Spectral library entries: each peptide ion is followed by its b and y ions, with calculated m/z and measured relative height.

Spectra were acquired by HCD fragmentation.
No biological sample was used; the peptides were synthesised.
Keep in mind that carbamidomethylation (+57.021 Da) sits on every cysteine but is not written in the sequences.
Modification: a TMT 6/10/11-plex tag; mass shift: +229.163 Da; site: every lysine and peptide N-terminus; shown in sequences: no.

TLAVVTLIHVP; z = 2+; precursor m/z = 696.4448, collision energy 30
1) 116.07 | 60 = y1+
2) 215.14 | 40 = y2+
3) 352.20 | 30 = y3+
4) 589.38 | 999 = b9++
5) 614.41 | 50 = b4+
6) 638.91 | 390 = b10++
7) 713.48 | 50 = b5+
8) 814.52 | 100 = b6+
9) 927.61 | 180 = b7+
10) 1040.69 | 410 = b8+

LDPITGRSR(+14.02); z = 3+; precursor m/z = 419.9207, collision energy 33
1) 189.13 | 20 = y1+
2) 276.17 | 10 = y2+
3) 295.67 | 20 = y5++
4) 343.25 | 30 = b1+
5) 400.74 | 999 = y7++
6) 458.28 | 470 = b2+
7) 555.33 | 50 = b3+
8) 590.34 | 30 = y5+
9) 668.42 | 10 = b4+

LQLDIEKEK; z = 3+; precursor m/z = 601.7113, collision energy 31
1) 343.25 | 170 = b1+
2) 376.28 | 110 = y1+
3) 431.79 | 290 = y3++
4) 471.31 | 80 = b2+
5) 496.31 | 70 = y4++
6) 505.32 | 60 = y2+
7) 552.86 | 999 = y5++
8) 584.40 | 50 = b3+
9) 610.37 | 100 = y6++
10) 649.91 | 70 = b7++
11) 666.91 | 140 = y7++
12) 699.42 | 529 = b4+
13) 714.43 | 120 = b8++
14) 730.94 | 310 = y8++
15) 812.51 | 30 = b5+
16) 862.58 | 20 = y3+
17) 941.55 | 100 = b6+
18) 991.62 | 30 = y4+
19) 1104.70 | 20 = y5+

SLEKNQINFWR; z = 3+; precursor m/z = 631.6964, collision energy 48
1) 175.12 | 999 = y1+
2) 317.20 | 629 = b1+
3) 361.20 | 200 = y2+
4) 430.29 | 360 = b2+
5) 458.80 | 310 = b4++
6) 508.27 | 150 = y3+
7) 515.82 | 340 = b5++
8) 559.33 | 420 = b3+
9) 579.85 | 430 = b6++
10) 636.39 | 40 = b7++
11) 693.41 | 90 = b8++
12) 735.39 | 90 = y5+
13) 863.45 | 40 = y6+
14) 977.50 | 60 = y7+

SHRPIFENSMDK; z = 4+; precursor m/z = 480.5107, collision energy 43
1) 246.15 | 70 = y2++
2) 305.68 | 80 = b3++
3) 317.20 | 60 = b1+
4) 354.21 | 30 = b4++
5) 376.28 | 799 = y1+
6) 410.75 | 220 = b5++
7) 454.26 | 50 = b2+
8) 484.29 | 150 = b6++
9) 491.30 | 999 = y2+
10) 548.81 | 440 = b7++
11) 605.83 | 390 = b8++
12) 610.36 | 30 = b3+
13) 622.34 | 110 = y3+
14) 649.35 | 50 = b9++
15) 709.38 | 10 = y4+
16) 820.50 | 10 = b5+
17) 967.57 | 10 = b6+
18) 1096.61 | 30 = b7+

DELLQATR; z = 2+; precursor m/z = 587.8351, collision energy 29
1) 175.12 | 30 = y1+
2) 345.20 | 10 = b1+
3) 474.24 | 10 = b2+
4) 587.32 | 10 = b3+
5) 588.35 | 999 = y5+
6) 700.41 | 10 = b4+